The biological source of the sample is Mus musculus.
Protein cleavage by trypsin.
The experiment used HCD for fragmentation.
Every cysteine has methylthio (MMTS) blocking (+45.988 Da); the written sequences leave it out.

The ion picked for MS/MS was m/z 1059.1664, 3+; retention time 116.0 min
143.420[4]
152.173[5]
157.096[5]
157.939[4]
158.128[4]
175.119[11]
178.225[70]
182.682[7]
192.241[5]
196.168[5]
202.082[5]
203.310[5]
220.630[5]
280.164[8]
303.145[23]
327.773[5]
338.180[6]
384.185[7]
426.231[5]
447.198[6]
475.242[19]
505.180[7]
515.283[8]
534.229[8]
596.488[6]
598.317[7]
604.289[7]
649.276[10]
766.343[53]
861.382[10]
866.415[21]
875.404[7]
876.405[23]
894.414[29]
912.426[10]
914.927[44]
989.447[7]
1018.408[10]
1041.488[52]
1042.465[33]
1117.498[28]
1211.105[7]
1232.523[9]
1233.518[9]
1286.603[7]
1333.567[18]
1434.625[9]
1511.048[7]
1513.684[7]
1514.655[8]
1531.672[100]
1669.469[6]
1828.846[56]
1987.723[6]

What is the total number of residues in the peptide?
Length: 29 residues.

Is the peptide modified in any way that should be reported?
No modification to report.

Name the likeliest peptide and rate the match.
GTSSDGVSLSNLTQPSLPTTDQQQEEHYR
Posterior probability: 0.99

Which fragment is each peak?
157.096 = int(GV), 175.119 = y1, 202.082 = int(SN), 338.180 = y2, 426.231 = int(QPSL), 475.242 = y3, 505.180 = b6, 604.289 = y4, 766.343 = y12^2, 861.382 = y6, 914.927 = y15^2, 989.447 = y7, 1117.498 = y8, 1232.523 = y9, 1233.518 = y9 isotope, 1286.603 = y22^2, 1333.567 = y10, 1434.625 = y11, 1513.684 = b16-H2O, 1514.655 = y12-NH3, 1531.672 = y12, 1828.846 = y15

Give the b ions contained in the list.
b6.

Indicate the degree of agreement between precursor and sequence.
+2.3 ppm, based on a calculated m/z of 1059.1640.

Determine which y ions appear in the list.
y1, y2, y3, y4, y6, y7, y8, y9, y10, y11, y12, y15 and y22.

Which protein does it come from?
Regulation of nuclear pre-mRNA domain-containing protein 2 (Rprd2, Q6NXI6), residues 1052 to 1080.